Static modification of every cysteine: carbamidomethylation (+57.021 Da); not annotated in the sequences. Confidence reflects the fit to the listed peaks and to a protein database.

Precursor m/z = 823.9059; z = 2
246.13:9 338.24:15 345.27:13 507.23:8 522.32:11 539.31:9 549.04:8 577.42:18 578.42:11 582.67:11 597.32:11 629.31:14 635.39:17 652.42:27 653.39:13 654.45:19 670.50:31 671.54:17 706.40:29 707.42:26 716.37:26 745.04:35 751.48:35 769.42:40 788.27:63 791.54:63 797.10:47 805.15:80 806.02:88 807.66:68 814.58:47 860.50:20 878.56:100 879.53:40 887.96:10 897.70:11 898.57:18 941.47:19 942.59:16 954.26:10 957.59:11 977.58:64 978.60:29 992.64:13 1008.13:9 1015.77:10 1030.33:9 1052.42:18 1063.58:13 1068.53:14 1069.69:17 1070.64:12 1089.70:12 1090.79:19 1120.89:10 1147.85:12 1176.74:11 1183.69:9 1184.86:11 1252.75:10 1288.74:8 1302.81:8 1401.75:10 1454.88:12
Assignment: SAGPEDLVATEAM[Oxidation]LAR [99%]
Modifications: oxidation on M13 | Monoisotopic mass: 1645.7981 Da | Intensity explained: 48% | Bonds covered: 10 of 15 | Source protein: Uncharacterized protein (D5086_026774, A0ACC4B2X5) | Measured neutral mass: 1645.797 Da | Residues the ladder does not order: S1-A2, P4-D6, A12-M13, A15-R16
Annotation:
mz,ion
246.13,y2
539.31,b6-H2O
577.42,y5
652.42,b7-H2O
653.39,b7-H2O isotope
670.50,b7
671.54,b7 isotope
706.40,y6
716.37,y13++
745.04,y14++
751.48,b8-H2O
769.42,b8
807.66,y7
814.58,precursor-H2O++
860.50,y8-H2O
878.56,y8
879.53,y8 isotope
941.47,b10
977.58,y9
978.60,y9 isotope
1090.79,y10
1288.74,b13
1401.75,b14
1454.88,b15-H2O

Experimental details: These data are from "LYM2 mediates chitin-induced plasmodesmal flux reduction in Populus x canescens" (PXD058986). This sample is of Populus tremula x Populus alba origin. Sample details: strain: INRA 717-1B4; material: leaf; extract: chitin bead affinity pull-down, SDS-PAGE gel slice in-gel tryptic digest. Digestion: trypsin. The mass spectrometer used for acquisition was LTQ Orbitrap Velos. Low-resolution MS/MS; allow 0.5 m/z on fragment masses.